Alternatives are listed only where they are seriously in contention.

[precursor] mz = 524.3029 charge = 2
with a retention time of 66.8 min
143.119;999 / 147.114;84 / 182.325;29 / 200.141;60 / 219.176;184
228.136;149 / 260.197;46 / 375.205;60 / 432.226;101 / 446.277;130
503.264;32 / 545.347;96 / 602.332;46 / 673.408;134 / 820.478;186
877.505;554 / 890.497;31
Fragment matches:
y1 +K: 147.114
y2 +L: 260.197
y3 +W: 446.277
y4 +V: 545.347
y5 +Q: 673.408
y6 +F: 820.478
y7 +G: 877.505
b2 +(cam)-LG: 228.136
b3 +F: 375.205
b4 +Q: 503.264
b5 +V: 602.332
a1: 143.119
a2: 200.141
internal-GFQV: 432.226
Sequence: (cam)-LGFQVWLK
Conf.: 85%
Modifications: carbamidomethylation on the N-terminus
Calculated mass: 1046.5913 Da
Precursor mass error: -0.1 ppm
Matched intensity: 92%
Backbone bonds with an ion: 7 of 7
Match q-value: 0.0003
Source protein: Transgelin (TAGLN, Q01995)
Position in protein: 50-57
Observed mass: 1046.591 Da
Order taken from the database: none

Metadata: The sample was sourced from Homo sapiens. Recorded for this sample: material: laser-microdissected glomeruli (FFPE kidney biopsy); clinical group: C3 glomerulonephritis. The protease used was trypsin.